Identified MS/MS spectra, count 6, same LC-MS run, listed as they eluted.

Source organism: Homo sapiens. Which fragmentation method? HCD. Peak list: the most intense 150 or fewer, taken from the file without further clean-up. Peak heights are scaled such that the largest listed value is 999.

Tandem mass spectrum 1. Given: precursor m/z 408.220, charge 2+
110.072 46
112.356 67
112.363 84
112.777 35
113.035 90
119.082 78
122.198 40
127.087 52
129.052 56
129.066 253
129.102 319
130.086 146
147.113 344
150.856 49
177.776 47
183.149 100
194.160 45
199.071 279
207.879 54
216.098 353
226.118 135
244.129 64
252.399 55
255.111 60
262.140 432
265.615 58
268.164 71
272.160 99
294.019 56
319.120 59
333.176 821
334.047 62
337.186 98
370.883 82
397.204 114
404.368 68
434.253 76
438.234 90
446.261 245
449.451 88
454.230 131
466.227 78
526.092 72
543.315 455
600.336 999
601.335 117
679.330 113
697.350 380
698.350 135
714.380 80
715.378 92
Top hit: TNGPIADK (probable)
Modified residues: none
Chemical formula: C34H58N10O13
Matched intensity: 68%
Organism: Homo sapiens
Peaks accounted for: 147.113: y1 +K, 262.140: y2 +D, 333.176: y3 +A, 446.261: y4 +I, 543.315: y5 +P, 272.160: y5++, 600.336: y6 +G, 714.380: y7 +N, 216.098: b2 +TN, 129.102: y1-H2O, 130.086: y1-NH3, 244.129: y2-H2O, 697.350: y7-NH3, 199.071: b2-NH3, 255.111: b3-H2O, 466.227: b5-NH3, 268.164: int. GPI, 601.335: y6 iso1, 698.350: y7-NH3 iso1

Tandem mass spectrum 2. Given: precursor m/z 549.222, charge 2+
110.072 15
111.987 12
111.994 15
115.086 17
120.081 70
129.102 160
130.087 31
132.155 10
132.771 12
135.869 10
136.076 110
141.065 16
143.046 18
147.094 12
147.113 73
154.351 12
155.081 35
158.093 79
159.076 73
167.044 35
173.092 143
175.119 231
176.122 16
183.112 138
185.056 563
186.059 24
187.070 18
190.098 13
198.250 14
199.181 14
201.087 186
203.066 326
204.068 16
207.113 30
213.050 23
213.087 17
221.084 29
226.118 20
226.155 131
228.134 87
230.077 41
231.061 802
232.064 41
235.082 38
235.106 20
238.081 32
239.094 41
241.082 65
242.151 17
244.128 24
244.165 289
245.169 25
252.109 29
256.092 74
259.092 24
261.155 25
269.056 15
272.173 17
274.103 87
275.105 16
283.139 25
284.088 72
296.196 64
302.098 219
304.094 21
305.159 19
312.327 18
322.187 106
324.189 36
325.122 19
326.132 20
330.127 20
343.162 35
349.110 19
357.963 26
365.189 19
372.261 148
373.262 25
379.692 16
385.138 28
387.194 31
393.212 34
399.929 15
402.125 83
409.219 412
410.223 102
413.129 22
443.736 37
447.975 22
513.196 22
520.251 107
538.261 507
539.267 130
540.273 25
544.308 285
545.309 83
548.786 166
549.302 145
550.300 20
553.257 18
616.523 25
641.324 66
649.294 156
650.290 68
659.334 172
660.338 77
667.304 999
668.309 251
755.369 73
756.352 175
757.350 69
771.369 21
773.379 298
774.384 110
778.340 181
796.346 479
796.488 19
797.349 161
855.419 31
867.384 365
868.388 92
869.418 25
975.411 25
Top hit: DDAEEESFR (secure)
Modified residues: none
Chemical formula: C44H64N12O21
Matched intensity: 57%
Organism: Homo sapiens
Peaks accounted for: 175.119: y1 +R, 322.187: y2 +F, 409.219: y3 +S, 538.261: y4 +E, 667.304: y5 +E, 796.346: y6 +E, 867.384: y7 +A, 231.061: b2 +DD, 302.098: b3 +A, 158.093: y1-NH3, 305.159: y2-NH3, 520.251: y4-H2O, 649.294: y5-H2O, 778.340: y6-H2O, 213.050: b2-H2O, 284.088: b3-H2O, 413.129: b4-H2O, 203.066: a2, 274.103: a3, 159.076: int. DA-CO, 173.092: int. AE-CO, 187.070: int. DA, 201.087: int. AE, 207.113: int. SF-CO, 235.106: int. SF, 241.082: int. EE-H2O, 259.092: int. EE, 330.127: int. AEE, 120.081: imm F, 176.122: y1 iso1, 204.068: a2 iso1, 232.064: b2 iso1, 275.105: a3 iso1, 410.223: y3 iso1, 539.267: y4 iso1, 540.273: y4 iso2, 668.309: y5 iso1, 797.349: y6 iso1, 868.388: y7 iso1

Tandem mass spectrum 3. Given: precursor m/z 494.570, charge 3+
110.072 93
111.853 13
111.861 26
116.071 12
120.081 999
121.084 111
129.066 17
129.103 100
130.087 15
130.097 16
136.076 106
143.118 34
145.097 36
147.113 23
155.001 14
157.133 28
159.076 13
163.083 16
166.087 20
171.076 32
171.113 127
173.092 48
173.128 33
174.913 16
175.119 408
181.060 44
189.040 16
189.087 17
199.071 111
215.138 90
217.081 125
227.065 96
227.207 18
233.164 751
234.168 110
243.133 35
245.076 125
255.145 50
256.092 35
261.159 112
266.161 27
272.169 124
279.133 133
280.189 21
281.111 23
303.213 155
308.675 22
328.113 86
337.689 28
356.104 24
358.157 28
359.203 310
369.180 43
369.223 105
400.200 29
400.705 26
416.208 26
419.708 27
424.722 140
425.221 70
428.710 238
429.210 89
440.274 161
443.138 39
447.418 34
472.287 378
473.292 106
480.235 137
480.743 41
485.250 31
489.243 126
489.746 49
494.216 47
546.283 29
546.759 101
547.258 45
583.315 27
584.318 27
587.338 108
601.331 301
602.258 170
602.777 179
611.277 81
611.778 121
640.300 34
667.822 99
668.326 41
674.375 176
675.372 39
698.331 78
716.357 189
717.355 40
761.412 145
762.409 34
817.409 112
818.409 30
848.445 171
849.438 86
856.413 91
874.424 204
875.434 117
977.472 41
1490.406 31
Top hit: FLEDESSSFHKR (secure)
Modified residues: none
Chemical formula: C65H96N18O22
Matched intensity: 53%
Organism: Homo sapiens
Peaks accounted for: 175.119: y1 +R, 303.213: y2 +K, 440.274: y3 +H, 587.338: y4 +F, 674.375: y5 +S, 337.689: y5++, 761.412: y6 +S, 848.445: y7 +S, 424.722: y7++, 977.472: y8 +E, 489.243: y8++, 546.759: y9++ +D, 611.277: y10++ +E, 667.822: y11++ +L, 261.159: b2 +FL, 416.208: y7-NH3++, 480.235: y8-H2O++, 233.164: a2, 189.087: int. ES-CO, 199.071: int. ES-H2O, 215.138: int. LE-CO, 217.081: int. ES, 227.065: int. ED-H2O, 243.133: int. LE, 245.076: int. ED, 266.161: int. HK, 358.157: int. LED, 110.072: imm H, 120.081: imm F, 121.084: imm F iso1, 234.168: a2 iso1, 425.221: y7++ iso1, 489.746: y8++ iso1, 547.258: y9++ iso1, 611.778: y10++ iso1, 668.326: y11++ iso1, 762.409: y6 iso1

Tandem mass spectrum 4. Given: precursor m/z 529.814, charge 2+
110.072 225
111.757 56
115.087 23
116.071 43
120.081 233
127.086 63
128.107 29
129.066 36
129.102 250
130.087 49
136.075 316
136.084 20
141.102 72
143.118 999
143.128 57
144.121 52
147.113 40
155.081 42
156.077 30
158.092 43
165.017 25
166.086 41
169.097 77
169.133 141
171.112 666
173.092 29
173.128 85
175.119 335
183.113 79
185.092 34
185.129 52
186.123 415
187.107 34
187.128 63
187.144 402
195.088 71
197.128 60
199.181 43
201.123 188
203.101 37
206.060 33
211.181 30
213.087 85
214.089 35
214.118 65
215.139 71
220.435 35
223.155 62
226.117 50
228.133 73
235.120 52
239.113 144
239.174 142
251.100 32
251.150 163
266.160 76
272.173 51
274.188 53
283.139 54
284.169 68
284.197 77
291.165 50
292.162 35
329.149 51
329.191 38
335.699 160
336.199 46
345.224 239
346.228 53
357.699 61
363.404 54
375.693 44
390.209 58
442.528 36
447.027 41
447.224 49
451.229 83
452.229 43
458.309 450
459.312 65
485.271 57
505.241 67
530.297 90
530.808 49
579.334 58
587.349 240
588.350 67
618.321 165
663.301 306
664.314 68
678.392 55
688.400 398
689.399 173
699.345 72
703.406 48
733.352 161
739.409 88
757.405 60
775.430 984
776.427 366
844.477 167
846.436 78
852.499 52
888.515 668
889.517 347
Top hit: AVLSTELAVR (secure)
Modified residues: none
Chemical formula: C46H83N13O15
Matched intensity: 51%
Organism: Homo sapiens
Peaks accounted for: 175.119: y1 +R, 274.188: y2 +V, 345.224: y3 +A, 458.309: y4 +L, 587.349: y5 +E, 688.400: y6 +T, 775.430: y7 +S, 888.515: y8 +L, 171.112: b2 +AV, 284.197: b3 +L, 158.092: y1-NH3, 335.699: y6-H2O++, 143.118: a2, 173.128: int. LS-CO, 183.113: int. LS-H2O, 185.129: int. LA, 201.123: int. LS, 144.121: a2 iso1, 336.199: y6-H2O++ iso1, 346.228: y3 iso1, 459.312: y4 iso1, 588.350: y5 iso1, 689.399: y6 iso1, 776.427: y7 iso1, 889.517: y8 iso1

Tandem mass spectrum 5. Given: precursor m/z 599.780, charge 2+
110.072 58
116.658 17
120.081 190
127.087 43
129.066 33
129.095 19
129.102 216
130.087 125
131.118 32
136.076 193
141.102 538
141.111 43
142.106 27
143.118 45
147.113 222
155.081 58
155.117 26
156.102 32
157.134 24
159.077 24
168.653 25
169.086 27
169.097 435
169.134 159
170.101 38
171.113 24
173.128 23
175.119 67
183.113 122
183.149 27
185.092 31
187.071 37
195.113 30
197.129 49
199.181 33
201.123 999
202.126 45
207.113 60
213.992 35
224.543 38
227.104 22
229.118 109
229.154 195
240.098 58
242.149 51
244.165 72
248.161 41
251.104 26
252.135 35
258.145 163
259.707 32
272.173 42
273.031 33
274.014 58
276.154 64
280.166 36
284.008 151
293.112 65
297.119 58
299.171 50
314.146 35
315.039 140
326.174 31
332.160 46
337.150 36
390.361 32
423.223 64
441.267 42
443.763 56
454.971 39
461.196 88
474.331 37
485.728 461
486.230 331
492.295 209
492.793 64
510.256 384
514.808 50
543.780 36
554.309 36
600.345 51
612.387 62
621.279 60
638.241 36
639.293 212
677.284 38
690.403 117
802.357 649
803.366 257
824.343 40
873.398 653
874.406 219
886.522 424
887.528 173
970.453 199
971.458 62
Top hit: DLPAYESFEK (probable)
Modified residues: none
Chemical formula: C55H79N11O19
Matched intensity: 64%
Organism: Homo sapiens
Peaks accounted for: 147.113: y1 +K, 276.154: y2 +E, 423.223: y3 +F, 510.256: y4 +S, 639.293: y5 +E, 802.357: y6 +Y, 873.398: y7 +A, 970.453: y8 +P, 485.728: y8++, 229.118: b2 +DL, 326.174: b3 +P, 129.102: y1-H2O, 130.087: y1-NH3, 258.145: y2-H2O, 621.279: y5-H2O, 201.123: a2, 141.102: int. PA-CO, 169.097: int. PA, 293.112: int. YE, 332.160: int. PAY, 120.081: imm F, 136.076: imm Y, 142.106: int. PA-CO iso1, 170.101: int. PA iso1, 202.126: a2 iso1, 486.230: y8++ iso1, 803.366: y6 iso1, 874.406: y7 iso1, 971.458: y8 iso1

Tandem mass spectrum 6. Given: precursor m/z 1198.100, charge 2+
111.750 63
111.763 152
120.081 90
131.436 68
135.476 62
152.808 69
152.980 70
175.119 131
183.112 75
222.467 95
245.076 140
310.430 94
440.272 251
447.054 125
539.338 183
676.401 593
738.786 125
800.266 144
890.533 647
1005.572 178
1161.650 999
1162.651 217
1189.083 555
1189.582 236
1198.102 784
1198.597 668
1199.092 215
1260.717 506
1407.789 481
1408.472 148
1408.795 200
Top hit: EVEDEEGSLFVGVDTIHVHKR (probable)
Modified residues: none
Chemical formula: C104H163N29O36
Matched intensity: 82%
Organism: Homo sapiens
Peaks accounted for: 175.119: y1 +R, 440.272: y3 +HK, 539.338: y4 +V, 676.401: y5 +H, 890.533: y7 +TI, 1161.650: y10 +GVD, 1260.717: y11 +V, 1407.789: y12 +F, 1189.083: precursor-H2O++, 1198.102: precursor++, 245.076: int. ED, 120.081: imm F, 1162.651: y10 iso1, 1189.582: precursor-H2O++ iso1, 1198.597: precursor++ iso1, 1199.092: precursor++ iso2, 1408.795: y12 iso1